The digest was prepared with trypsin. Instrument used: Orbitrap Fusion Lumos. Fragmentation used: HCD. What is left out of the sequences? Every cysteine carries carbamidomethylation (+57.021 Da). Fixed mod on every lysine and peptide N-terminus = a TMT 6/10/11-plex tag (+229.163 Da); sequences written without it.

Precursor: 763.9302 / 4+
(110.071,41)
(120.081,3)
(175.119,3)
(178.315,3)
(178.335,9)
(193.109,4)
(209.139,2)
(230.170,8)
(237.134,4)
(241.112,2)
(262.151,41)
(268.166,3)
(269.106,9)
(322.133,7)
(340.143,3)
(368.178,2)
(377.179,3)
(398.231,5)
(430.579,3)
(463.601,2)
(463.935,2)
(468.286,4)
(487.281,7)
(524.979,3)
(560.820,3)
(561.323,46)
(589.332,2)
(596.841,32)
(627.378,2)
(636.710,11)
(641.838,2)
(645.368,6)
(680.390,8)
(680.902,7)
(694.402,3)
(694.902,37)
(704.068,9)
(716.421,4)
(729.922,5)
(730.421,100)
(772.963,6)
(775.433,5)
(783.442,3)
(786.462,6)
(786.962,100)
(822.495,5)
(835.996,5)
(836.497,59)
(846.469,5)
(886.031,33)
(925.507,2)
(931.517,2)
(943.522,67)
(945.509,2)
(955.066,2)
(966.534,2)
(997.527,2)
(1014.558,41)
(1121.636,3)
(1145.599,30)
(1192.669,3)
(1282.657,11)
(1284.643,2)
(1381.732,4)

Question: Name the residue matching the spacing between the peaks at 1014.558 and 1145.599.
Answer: The two peaks differ by 131.041; this matches methionine (M), residue mass 131.040.

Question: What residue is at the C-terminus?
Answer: R, arginine.

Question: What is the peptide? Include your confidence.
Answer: YQGKADAPVALVVHMAPASVLVDSR - almost certain, 99%

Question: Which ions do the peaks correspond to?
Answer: {"110.071": "H immonium", "175.119": "y1", "209.139": "internal VH-CO", "230.170": "tag ion", "237.134": "internal VH", "241.112": "internal HM-CO", "262.151": "y2", "268.166": "internal APV", "269.106": "internal HM", "340.143": "internal HMA", "368.178": "internal VHM", "377.179": "y3", "468.286": "b4++", "561.323": "b6++", "589.332": "y5", "596.841": "b7++", "636.710": "b14+++", "641.838": "y12++", "645.368": "b8++", "680.390": "b15+++", "694.902": "b9++", "704.068": "b16+++", "730.421": "b10++", "775.433": "y7", "786.962": "b11++", "836.497": "b12++", "846.469": "y8", "886.031": "b13++", "925.507": "y9-H2O", "943.522": "y9", "966.534": "y19++", "997.527": "y10-NH3", "1014.558": "y10", "1121.636": "b6", "1145.599": "y11", "1192.669": "b7", "1282.657": "y12", "1381.732": "y13"}

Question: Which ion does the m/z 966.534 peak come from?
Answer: The peak at m/z 966.534 is the ion y19++, which here means the last 19 residues (APVALVVHMAPASVLVDSR), charge 2+.